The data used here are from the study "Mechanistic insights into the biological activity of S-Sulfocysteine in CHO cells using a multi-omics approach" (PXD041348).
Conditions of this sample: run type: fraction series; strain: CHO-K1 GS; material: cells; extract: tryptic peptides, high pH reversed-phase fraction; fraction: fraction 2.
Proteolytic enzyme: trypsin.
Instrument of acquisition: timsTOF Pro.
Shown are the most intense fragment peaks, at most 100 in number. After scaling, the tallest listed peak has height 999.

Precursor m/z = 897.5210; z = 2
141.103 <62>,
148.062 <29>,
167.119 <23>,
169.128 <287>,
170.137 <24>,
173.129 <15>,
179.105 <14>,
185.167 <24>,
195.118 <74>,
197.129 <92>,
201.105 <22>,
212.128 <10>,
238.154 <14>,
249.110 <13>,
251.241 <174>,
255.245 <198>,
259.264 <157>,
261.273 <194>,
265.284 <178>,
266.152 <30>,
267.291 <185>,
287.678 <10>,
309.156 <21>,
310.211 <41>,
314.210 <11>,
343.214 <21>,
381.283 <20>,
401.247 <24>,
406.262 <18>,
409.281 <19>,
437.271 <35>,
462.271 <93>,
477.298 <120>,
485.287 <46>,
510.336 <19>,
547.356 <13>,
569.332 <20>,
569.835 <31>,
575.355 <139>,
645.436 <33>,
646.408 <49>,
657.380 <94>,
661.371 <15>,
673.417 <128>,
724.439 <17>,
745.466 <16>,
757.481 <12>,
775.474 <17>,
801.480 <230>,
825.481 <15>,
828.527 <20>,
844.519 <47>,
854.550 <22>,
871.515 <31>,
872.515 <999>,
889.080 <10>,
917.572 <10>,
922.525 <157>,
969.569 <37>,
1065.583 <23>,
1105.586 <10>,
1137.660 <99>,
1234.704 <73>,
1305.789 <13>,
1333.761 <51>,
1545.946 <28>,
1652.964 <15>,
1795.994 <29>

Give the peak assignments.
ion	m/z
y1 +E	148.06
y2 +T	249.11
y6	657.38
y8 +PA	825.48
y9 +P	922.53
b1 +[TMTpro]-T	406.26
b2 +A	477.30
b4 +PV	673.42
b5 +Q	801.48
b6 +A	872.52
b7 +P	969.57
b9 +PA	1137.66
b10 +P	1234.70
b11 +V	1333.76
b13 +LV	1545.95
a6	844.52
a11	1305.79
int(PV)	197.13
int(APP)	266.15
int(PVL)	310.21
int(LVT)	314.21
int(PVLV)	409.28
int(PPAPV)	462.27
int(PPAPVL)	575.36

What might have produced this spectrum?
[TMTpro]-TAPVQAPPAPVLVTE
Assignment confidence: 0.99